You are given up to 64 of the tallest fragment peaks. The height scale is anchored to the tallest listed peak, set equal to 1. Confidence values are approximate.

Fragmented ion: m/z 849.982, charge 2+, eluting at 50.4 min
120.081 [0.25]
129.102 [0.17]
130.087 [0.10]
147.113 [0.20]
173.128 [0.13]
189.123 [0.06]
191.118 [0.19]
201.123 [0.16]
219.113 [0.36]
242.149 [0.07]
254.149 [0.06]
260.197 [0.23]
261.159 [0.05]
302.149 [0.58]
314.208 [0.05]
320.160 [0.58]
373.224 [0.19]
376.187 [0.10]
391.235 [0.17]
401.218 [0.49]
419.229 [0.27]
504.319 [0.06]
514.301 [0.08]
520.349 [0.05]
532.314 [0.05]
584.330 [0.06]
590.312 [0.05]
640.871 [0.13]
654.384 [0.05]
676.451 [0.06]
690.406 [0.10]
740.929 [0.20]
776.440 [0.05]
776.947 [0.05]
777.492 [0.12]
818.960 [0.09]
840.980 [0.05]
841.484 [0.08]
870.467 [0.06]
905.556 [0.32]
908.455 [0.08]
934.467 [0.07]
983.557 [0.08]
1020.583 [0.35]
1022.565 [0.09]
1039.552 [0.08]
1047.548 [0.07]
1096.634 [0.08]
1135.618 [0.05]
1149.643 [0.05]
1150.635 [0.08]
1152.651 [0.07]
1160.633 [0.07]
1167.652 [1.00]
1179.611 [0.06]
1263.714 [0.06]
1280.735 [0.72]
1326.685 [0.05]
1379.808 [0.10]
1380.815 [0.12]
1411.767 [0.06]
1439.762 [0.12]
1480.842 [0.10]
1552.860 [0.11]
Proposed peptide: FATVIFDQTRFLLK, probability 0.99
Chemical formula: C82H127N19O20; Calculated monoisotopic mass: 1697.9505 Da; Measured neutral mass: 1697.949 Da; Residues the ladder does not order: F1-A2
Assignments: 1167.652 -> y9 | 1280.735 -> y10 | 320.160 -> b3 | 302.149 -> b3-H2O | 401.218 -> b4-H2O | 219.113 -> b2 | 1020.583 -> y8 | 905.556 -> y7 | 419.229 -> b4 | 120.081 -> imm F | 260.197 -> y2 | 740.929 -> y12^2 | 147.113 -> y1 | 191.118 -> a2 | 129.102 -> y1-H2O | 391.235 -> a4 | 201.123 -> internal TV | 173.128 -> internal TV-CO | 640.871 -> y10^2 | 1380.815 -> y11+i | 1439.762 -> b12 | 777.492 -> y6 | 1552.860 -> b13 | 130.087 -> y1-NH3 | 376.187 -> internal IFD | 690.406 -> y11^2 | 1379.808 -> y11 | 1480.842 -> y12 | 1150.635 -> y9-NH3 | 841.484 -> precursor-H2O^2+i | 514.301 -> b5-H2O | 1263.714 -> y10-NH3 | 1411.767 -> a12 | 504.319 -> a5 | 676.451 -> y5 | 584.330 -> y9^2 | 1179.611 -> b10 | 1149.643 -> y9-H2O | 261.159 -> internal IF | 1326.685 -> b11 | 532.314 -> b5 | 590.312 -> b10^2 | 314.208 -> internal TVI | 840.980 -> precursor-H2O^2 | 520.349 -> y4

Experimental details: Acquired with HCD fragmentation. Sample: chemically synthesised peptides.